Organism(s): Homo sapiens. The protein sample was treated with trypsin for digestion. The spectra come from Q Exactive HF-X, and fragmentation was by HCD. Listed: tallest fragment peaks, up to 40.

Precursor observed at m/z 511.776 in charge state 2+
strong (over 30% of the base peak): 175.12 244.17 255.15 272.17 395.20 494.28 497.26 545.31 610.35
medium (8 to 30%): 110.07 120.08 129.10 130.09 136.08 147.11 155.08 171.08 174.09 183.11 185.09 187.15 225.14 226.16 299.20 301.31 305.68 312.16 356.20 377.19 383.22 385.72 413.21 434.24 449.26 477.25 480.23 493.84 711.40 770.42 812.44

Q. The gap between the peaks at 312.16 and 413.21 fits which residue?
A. The observed gap, 101.05, agrees with the residue mass of threonine (T), 101.05.

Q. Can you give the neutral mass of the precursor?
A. 1021.537 Da, found by subtracting 1.00728 from the m/z and multiplying the difference by 2.

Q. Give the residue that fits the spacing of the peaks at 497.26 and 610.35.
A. The match is leucine or isoleucine (L/I): gap 113.09, residue mass 113.08.

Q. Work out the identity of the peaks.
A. y1 = 175.12; y3 = 383.22; y4 = 497.26; y5 = 610.35; y5^2 = 305.68; y6 = 711.40; y6^2 = 356.20; y7 = 812.44; b3 = 312.16; b4 = 413.21; y4-17 = 480.23; b4-18 = 395.20; a2 = 183.11; imm H = 110.07

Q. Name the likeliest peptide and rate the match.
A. (-17.03)-QVTTINAHR
Match confidence: confident

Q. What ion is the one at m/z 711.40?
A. The ion at m/z 711.40 is y6, corresponding to the last 6 residues (TINAHR), charge 1+.

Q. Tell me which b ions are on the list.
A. b3 and b4.